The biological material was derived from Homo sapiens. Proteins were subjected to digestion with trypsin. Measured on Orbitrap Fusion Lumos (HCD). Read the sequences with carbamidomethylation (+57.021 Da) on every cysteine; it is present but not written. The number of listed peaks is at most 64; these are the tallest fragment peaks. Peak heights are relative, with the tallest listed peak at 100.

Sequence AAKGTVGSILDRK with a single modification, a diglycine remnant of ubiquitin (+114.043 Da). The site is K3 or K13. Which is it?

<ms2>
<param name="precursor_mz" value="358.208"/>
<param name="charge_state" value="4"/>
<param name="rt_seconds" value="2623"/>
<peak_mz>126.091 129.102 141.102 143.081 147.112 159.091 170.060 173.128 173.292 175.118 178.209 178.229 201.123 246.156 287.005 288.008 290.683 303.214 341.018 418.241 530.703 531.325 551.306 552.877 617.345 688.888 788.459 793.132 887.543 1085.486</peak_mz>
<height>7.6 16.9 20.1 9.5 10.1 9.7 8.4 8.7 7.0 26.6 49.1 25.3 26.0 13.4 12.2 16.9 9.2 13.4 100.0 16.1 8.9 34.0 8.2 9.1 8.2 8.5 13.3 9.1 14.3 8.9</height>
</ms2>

Localized to K3: AAK[+114.0429]GTVGSILDRK. K3 accounts for y2 at 303.214, y3 at 418.241 and y4 at 531.325, which K13 cannot do.

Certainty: 0.99
Annotated peaks: y1 +K 147.11, y2 +R 303.21, y3 +D 418.24, y4 +L 531.33, y7 +GSI 788.46, b2 +AA 143.08, y1-H2O 129.10